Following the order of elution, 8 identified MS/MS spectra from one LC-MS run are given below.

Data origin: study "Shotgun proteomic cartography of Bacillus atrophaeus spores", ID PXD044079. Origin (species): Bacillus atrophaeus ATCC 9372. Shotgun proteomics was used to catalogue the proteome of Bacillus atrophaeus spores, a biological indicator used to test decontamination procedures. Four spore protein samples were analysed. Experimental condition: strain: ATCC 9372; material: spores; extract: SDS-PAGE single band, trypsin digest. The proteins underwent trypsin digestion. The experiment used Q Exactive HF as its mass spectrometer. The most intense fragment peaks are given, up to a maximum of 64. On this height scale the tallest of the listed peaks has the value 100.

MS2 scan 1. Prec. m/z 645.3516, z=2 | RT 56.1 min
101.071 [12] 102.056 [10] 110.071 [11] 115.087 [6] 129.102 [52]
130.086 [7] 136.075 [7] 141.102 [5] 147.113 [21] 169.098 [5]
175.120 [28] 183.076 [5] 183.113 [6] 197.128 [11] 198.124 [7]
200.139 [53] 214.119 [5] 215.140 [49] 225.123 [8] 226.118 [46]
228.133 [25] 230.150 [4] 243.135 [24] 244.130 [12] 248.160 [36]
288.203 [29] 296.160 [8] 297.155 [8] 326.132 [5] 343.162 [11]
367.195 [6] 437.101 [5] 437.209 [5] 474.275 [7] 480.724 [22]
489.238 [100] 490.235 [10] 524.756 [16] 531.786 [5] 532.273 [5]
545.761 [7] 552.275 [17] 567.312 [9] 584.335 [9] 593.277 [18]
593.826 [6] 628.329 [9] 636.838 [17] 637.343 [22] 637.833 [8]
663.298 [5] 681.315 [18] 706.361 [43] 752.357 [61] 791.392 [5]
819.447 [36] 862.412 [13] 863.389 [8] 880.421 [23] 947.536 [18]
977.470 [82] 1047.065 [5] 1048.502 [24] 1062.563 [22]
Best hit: NLDKIISEETK [99%]
Elemental formula: C55H96N14O21 | Precursor error: +0.9 ppm | Precursor neutral mass: 1288.689 Da
Explained peaks:
m/z 147.113: y1
m/z 248.160: y2
m/z 593.277: y5
m/z 706.361: y6
m/z 819.447: y7
m/z 947.536: y8
m/z 474.275: y8²⁺
m/z 1062.563: y9
m/z 531.786: y9²⁺
m/z 228.133: b2
m/z 343.162: b3
m/z 584.335: b5
m/z 129.102: y1-H2O
m/z 130.086: y1-NH3
m/z 230.150: y2-H2O
m/z 326.132: b3-NH3
m/z 567.312: b5-NH3
m/z 200.139: a2
m/z 636.838: prec-NH3²⁺
m/z 102.056: imm E
m/z 637.343: prec-NH3²⁺ iso1
Further peaks fit a co-eluting peptide: EIAPQAEYVDR, charge 2, m/z 645.82; its peaks: y1 175.120, b2 243.135, y4 552.275, y5 681.315, y6 752.357, y7 880.421, y8 977.470, y9 1048.502

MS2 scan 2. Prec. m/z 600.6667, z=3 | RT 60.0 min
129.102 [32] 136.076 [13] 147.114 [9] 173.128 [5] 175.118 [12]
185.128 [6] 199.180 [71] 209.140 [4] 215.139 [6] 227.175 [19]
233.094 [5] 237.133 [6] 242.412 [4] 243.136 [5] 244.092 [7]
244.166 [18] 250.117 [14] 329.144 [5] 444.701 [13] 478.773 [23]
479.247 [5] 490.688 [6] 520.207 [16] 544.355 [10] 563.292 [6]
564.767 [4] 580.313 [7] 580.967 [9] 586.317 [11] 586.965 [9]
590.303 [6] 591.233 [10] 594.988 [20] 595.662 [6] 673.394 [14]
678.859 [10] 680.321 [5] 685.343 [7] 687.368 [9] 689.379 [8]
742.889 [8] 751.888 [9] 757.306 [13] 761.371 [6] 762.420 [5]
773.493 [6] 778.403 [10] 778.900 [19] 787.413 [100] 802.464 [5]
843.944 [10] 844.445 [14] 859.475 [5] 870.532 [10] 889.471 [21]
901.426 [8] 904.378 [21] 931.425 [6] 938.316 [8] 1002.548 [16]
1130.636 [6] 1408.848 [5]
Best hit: LIAEQDKLTDELRQK [99%]
Elemental formula: C77H134N22O27 | Precursor error: -0.3 ppm | Precursor neutral mass: 1798.978 Da
Explained peaks:
m/z 147.114: y1
m/z 544.355: y4
m/z 673.394: y5
m/z 889.471: y7
m/z 1002.548: y8
m/z 1130.636: y9
m/z 687.368: y11²⁺
m/z 751.888: y12²⁺
m/z 787.413: y13²⁺
m/z 843.944: y14²⁺
m/z 227.175: b2
m/z 129.102: y1-H2O
m/z 678.859: y11-NH3²⁺
m/z 742.889: y12-H2O²⁺
m/z 778.403: y13-H2O²⁺
m/z 778.900: y13-NH3²⁺
m/z 199.180: a2
m/z 594.988: prec-NH3³⁺
m/z 185.128: internal IA
m/z 215.139: internal LT
m/z 244.092: internal QD
m/z 329.144: internal AEQ
m/z 844.445: y14²⁺ iso1

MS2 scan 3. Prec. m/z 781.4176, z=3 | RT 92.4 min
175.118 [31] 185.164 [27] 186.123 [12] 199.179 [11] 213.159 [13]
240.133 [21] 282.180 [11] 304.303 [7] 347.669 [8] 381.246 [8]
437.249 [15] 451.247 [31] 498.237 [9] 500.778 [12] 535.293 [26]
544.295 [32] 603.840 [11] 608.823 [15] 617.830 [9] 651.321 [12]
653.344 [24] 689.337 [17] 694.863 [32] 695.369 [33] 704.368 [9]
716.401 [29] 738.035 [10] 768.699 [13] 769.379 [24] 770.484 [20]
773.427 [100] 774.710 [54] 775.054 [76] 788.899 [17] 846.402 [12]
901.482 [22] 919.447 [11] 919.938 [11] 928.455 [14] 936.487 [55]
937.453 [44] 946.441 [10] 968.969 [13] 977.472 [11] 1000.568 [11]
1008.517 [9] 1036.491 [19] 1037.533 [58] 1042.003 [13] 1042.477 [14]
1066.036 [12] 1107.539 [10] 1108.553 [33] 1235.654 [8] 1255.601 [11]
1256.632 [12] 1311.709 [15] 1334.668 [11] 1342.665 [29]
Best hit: VLSVHDLHVSFATYGGSVQAVR [90%]
Elemental formula: C105H164N30O31 | Precursor error: +5.6 ppm | Precursor neutral mass: 2341.231 Da
Explained peaks:
m/z 175.118: y1
m/z 716.401: y7
m/z 773.427: y8
m/z 936.487: y9
m/z 1037.533: y10
m/z 1108.553: y11
m/z 1342.665: y13
m/z 213.159: b2
m/z 901.482: b8
m/z 451.247: b8²⁺
m/z 1000.568: b9
m/z 500.778: b9²⁺
m/z 544.295: b10²⁺
m/z 617.830: b11²⁺
m/z 653.344: b12²⁺
m/z 919.447: y9-NH3
m/z 282.180: b3-H2O
m/z 381.246: b4-H2O
m/z 535.293: b10-H2O²⁺
m/z 608.823: b11-H2O²⁺
m/z 694.863: b13-H2O²⁺
m/z 185.164: a2
m/z 437.249: internal LSVH
m/z 695.369: b13-H2O²⁺ iso1

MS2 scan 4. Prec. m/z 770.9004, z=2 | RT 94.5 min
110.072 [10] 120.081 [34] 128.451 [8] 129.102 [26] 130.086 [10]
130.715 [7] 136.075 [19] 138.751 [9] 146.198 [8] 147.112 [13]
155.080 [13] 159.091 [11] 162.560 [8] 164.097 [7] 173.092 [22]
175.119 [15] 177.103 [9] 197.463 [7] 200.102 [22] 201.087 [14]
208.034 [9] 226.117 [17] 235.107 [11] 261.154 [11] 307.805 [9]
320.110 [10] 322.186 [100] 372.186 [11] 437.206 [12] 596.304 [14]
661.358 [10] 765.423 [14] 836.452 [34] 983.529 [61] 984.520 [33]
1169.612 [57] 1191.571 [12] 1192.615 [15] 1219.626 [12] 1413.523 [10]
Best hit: ATAQWFASIKDFR [99%]
Elemental formula: C72H105N19O19 | Precursor error: +1.8 ppm | Precursor neutral mass: 1539.786 Da
Explained peaks:
m/z 175.119: y1
m/z 322.186: y2
m/z 437.206: y3
m/z 765.423: y6
m/z 836.452: y7
m/z 983.529: y8
m/z 1169.612: y9
m/z 173.092: b2
m/z 372.186: b4
m/z 661.358: y5-NH3
m/z 155.080: b2-H2O
m/z 226.117: b3-H2O
m/z 200.102: internal AQ
m/z 120.081: imm F
m/z 159.091: imm W

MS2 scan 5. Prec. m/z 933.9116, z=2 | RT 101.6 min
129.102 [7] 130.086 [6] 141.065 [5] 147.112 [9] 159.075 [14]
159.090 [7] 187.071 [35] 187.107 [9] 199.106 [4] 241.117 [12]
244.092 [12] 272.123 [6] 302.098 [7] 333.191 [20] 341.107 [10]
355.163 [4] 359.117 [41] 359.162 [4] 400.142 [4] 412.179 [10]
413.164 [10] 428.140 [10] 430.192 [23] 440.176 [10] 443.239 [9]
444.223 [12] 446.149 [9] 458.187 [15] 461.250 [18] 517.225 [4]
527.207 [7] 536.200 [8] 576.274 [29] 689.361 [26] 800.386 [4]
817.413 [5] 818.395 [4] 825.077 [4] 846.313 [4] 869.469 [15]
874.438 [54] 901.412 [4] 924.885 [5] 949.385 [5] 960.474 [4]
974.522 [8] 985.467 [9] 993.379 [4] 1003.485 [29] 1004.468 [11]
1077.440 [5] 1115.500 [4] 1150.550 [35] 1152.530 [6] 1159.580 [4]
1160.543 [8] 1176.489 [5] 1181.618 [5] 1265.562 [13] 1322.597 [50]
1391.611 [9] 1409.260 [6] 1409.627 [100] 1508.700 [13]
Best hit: GEGDVSGDFEGQLDQWK [99%]
Elemental formula: C80H115N21O31 | Precursor error: +1.0 ppm | Precursor neutral mass: 1865.809 Da
Explained peaks:
m/z 147.112: y1
m/z 333.191: y2
m/z 461.250: y3
m/z 576.274: y4
m/z 689.361: y5
m/z 817.413: y6
m/z 874.438: y7
m/z 1003.485: y8
m/z 1150.550: y9
m/z 1322.597: y11
m/z 1409.627: y12
m/z 1508.700: y13
m/z 187.071: b2
m/z 244.092: b3
m/z 359.117: b4
m/z 458.187: b5
m/z 993.379: b10
m/z 129.102: y1-H2O
m/z 130.086: y1-NH3
m/z 443.239: y3-H2O
m/z 444.223: y3-NH3
m/z 800.386: y6-NH3
m/z 985.467: y8-H2O
m/z 1391.611: y12-H2O
m/z 341.107: b4-H2O
m/z 440.176: b5-H2O
m/z 527.207: b6-H2O
m/z 159.075: a2
m/z 430.192: a5
m/z 187.107: internal VS
m/z 272.123: internal GDV
m/z 302.098: internal EGD
m/z 159.090: imm W

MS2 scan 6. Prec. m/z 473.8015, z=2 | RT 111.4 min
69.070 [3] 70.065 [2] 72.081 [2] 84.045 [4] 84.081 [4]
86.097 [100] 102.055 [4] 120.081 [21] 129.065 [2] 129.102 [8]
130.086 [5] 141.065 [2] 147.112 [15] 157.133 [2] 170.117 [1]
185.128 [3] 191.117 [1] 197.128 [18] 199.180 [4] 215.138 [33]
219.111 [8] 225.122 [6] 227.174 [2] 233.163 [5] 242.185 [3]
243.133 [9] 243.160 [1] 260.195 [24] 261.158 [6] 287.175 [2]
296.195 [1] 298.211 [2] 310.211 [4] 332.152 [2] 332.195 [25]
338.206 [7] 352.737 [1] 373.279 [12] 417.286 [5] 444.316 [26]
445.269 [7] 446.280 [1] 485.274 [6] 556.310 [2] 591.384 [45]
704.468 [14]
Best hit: ELIFAILK [99%]
Elemental formula: C47H79N9O11 | Precursor error: -1.5 ppm | Precursor neutral mass: 945.588 Da
Explained peaks:
m/z 147.112: y1
m/z 260.195: y2
m/z 373.279: y3
m/z 444.316: y4
m/z 591.384: y5
m/z 296.195: y5²⁺
m/z 704.468: y6
m/z 352.737: y6²⁺
m/z 243.133: b2
m/z 129.102: y1-H2O
m/z 130.086: y1-NH3
m/z 242.185: y2-H2O
m/z 225.122: b2-H2O
m/z 338.206: b3-H2O
m/z 485.274: b4-H2O
m/z 556.310: b5-H2O
m/z 102.055: a1
m/z 215.138: a2
m/z 157.133: internal AI-CO
m/z 185.128: internal AI
m/z 191.117: internal FA-CO
m/z 199.180: internal LI-CO
m/z 219.111: internal FA
m/z 227.174: internal LI
m/z 233.163: internal IF-CO
m/z 261.158: internal IF
m/z 298.211: internal AIL
m/z 332.195: internal IFA
m/z 84.045: imm E-H2O
m/z 84.081: imm K-NH3
m/z 86.097: imm L/I
m/z 120.081: imm F

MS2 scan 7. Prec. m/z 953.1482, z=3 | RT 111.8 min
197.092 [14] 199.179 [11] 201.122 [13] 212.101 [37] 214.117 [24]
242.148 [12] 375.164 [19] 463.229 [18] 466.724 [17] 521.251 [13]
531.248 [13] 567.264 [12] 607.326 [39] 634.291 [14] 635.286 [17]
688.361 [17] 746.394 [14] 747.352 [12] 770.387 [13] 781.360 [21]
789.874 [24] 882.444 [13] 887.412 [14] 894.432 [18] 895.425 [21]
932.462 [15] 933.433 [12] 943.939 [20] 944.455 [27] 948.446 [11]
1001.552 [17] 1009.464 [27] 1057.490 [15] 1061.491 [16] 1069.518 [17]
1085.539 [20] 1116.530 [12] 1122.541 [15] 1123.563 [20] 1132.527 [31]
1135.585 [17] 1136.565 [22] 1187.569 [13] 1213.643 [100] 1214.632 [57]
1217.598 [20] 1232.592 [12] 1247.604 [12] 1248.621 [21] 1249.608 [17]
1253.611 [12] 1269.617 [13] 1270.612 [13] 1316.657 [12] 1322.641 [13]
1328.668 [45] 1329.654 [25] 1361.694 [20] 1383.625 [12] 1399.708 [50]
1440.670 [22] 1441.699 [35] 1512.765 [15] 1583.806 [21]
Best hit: VNPNYTSINAAEALADPDSILSYYKK [90%]
Elemental formula: C128H197N31O43 | Precursor error: +1.6 ppm | Precursor neutral mass: 2856.423 Da
Explained peaks:
m/z 688.361: y5
m/z 1001.552: y8
m/z 1213.643: y10
m/z 607.326: y10²⁺
m/z 1328.668: y11
m/z 1399.708: y12
m/z 1512.765: y13
m/z 1583.806: y14
m/z 1135.585: y21²⁺
m/z 1322.641: y24²⁺
m/z 214.117: b2
m/z 197.092: b2-NH3
m/z 1057.490: b10-NH3
m/z 1441.699: b14-NH3
m/z 375.164: internal PNY

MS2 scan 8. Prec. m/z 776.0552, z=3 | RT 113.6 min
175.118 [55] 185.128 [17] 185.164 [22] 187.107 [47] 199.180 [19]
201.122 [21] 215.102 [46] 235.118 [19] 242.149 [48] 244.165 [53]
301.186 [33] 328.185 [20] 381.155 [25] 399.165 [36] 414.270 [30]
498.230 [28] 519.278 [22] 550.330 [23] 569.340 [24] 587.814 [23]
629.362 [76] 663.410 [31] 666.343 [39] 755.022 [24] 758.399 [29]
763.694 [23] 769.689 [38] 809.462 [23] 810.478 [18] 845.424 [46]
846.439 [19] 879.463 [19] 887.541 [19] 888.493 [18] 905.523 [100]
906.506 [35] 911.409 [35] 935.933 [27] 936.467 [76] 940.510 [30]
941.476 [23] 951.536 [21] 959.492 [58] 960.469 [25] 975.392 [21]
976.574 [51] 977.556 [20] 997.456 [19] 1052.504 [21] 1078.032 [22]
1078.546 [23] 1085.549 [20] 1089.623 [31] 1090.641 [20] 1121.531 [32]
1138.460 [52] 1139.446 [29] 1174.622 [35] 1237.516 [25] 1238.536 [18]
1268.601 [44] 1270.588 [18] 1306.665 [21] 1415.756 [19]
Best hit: [-17.0265]-QTWVFEHPIFVNSEGTAVGPK [99%]
Elemental formula: C109H156N26O31 | Precursor error: +0.3 ppm | Precursor neutral mass: 2325.144 Da
Explained peaks:
m/z 244.165: y2
m/z 301.186: y3
m/z 629.362: y7
m/z 758.399: y8
m/z 845.424: y9
m/z 959.492: y10
m/z 1415.756: y14
m/z 399.165: b3
m/z 498.230: b4
m/z 911.409: b7
m/z 1121.531: b9
m/z 1268.601: b10
m/z 941.476: y10-H2O
m/z 381.155: b3-H2O